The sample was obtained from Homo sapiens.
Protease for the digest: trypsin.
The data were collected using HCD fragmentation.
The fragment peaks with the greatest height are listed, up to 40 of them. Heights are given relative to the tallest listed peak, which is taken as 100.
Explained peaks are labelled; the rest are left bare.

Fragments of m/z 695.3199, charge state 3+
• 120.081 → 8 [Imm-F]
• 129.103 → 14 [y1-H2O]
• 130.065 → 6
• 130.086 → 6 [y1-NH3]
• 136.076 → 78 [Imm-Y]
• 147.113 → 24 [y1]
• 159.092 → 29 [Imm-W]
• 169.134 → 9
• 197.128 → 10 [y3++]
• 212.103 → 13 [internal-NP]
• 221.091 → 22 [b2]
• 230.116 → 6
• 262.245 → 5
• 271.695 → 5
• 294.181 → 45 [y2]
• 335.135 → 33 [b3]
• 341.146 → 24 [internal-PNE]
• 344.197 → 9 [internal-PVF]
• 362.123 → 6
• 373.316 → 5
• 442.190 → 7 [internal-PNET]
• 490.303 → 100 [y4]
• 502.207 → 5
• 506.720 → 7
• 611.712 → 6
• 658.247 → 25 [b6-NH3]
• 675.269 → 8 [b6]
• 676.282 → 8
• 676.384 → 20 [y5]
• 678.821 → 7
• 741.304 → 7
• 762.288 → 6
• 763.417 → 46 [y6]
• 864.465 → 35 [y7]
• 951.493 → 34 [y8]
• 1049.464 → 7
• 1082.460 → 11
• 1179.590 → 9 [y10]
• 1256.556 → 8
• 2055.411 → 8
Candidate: YGNPNETQ[Deamidated]NNSTSWPVFK [low, 40%]; alternatively YGNPNETQNNSTSWPVFK picked at isotope +1 [very low, 30%]; alternatively YGNPNETQN[Deamidated]NSTSWPVFK [very low, 10%]; alternatively YGNPN[Deamidated]ETQNNSTSWPVFK [very low, 10%]
From protein: Cholinesterase (BCHE, P06276); Position in protein: 505-522; Observed mass: 2082.938 Da